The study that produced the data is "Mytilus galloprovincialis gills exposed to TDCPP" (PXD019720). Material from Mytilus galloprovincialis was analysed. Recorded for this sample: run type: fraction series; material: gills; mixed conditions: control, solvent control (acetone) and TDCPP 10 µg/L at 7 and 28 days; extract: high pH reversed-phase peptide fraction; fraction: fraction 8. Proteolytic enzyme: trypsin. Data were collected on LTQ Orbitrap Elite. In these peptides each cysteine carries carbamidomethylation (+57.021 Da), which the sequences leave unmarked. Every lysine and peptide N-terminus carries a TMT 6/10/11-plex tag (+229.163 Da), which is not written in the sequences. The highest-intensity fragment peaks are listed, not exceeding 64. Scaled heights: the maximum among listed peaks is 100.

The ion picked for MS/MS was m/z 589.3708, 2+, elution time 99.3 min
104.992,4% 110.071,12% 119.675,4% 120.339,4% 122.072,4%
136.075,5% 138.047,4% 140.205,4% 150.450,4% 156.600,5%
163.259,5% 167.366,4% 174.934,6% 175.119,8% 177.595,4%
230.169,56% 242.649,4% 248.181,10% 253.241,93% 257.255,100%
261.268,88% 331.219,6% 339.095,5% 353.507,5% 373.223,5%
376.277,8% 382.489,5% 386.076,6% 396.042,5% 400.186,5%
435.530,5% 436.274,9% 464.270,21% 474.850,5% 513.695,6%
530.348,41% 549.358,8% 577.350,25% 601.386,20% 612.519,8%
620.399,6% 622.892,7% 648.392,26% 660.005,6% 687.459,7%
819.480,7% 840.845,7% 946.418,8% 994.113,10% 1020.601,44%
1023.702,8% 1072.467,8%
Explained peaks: {"whole tag": 230.169, "y3": 530.348, "b4": 648.392, "b3": 577.350, "b2": 464.270, "y4": 601.386, "a2": 436.274, "a3": 549.358, "y1": 376.277, "a4": 620.399}
Candidate peptides:
- SFIAPGK, probable, 85%
Chemical formula: C50[13C]8H94N10[15N]2O13 | Monoisotopic mass: 1176.7272 Da | Mass error: -0.2 ppm | Share of listed intensity explained: 29% | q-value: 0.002